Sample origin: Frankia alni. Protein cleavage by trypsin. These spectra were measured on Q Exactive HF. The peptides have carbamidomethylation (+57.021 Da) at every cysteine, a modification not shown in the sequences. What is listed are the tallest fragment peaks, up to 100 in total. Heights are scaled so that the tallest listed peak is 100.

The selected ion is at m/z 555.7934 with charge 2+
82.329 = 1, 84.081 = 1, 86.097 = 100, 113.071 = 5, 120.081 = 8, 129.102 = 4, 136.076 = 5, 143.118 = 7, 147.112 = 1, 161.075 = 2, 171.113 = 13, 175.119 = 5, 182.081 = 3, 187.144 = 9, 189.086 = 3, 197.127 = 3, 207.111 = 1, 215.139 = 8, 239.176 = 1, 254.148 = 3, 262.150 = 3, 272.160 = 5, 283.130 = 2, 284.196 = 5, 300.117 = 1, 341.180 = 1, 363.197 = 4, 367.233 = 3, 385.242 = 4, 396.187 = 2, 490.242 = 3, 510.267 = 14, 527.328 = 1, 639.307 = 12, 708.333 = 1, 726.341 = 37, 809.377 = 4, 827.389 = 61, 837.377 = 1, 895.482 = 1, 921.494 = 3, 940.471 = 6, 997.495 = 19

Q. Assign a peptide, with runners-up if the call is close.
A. {"LGITSEFTSR": "very strong, 99%"}

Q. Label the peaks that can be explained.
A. 86.097 imm. L/I; 120.081 imm. F; 143.118 a2; 171.113 b2; 175.119 y1; 187.144 internal-IT-CO; 189.086 internal-TS; 197.127 internal-IT-H2O; 215.139 internal-IT; 254.148 internal-GIT-H2O; 262.150 y2; 272.160 internal-GIT; 284.196 b3; 363.197 y3; 367.233 b4-H2O; 385.242 b4; 490.242 y9-H2O^2; 510.267 y4; 639.307 y5; 708.333 y6-H2O; 726.341 y6; 809.377 y7-H2O; 827.389 y7; 940.471 y8; 997.495 y9

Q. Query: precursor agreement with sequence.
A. Theoretical m/z 555.7931; mass error +0.5 ppm.

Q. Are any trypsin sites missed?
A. No missed sites.

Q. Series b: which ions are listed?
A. b2, b3 and b4.